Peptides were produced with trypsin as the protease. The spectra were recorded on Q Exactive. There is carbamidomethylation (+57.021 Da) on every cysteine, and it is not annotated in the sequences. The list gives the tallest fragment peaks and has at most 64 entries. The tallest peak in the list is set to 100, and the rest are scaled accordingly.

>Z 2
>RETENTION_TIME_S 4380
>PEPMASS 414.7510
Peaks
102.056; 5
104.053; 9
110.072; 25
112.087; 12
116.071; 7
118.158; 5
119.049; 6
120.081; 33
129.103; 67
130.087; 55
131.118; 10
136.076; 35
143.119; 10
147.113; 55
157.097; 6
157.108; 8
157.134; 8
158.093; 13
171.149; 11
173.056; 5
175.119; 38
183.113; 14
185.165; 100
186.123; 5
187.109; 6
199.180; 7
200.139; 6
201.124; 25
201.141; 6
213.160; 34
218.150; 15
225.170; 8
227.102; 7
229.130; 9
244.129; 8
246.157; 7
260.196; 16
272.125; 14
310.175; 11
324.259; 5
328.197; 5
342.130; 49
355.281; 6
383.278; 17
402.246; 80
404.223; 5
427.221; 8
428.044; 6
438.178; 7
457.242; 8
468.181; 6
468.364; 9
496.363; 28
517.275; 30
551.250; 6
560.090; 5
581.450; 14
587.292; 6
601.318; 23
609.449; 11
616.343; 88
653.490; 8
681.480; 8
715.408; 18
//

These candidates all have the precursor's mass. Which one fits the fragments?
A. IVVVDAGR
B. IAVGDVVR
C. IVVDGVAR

IVVDGVAR, candidate C. The b and y ions that match come to 5 for A, 2 for B and 7 for C.

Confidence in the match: near certain
Ions assigned: a2 185.17; y6 616.34; y4 402.25; y1 175.12; b2 213.16; y5 517.28; y7 715.41; int(VDG) 272.13; y1-NH3 158.09; immonium R-NH3 112.09; y2-NH3 229.13; y1-H2O 157.11; y2 246.16; y3-NH3 328.20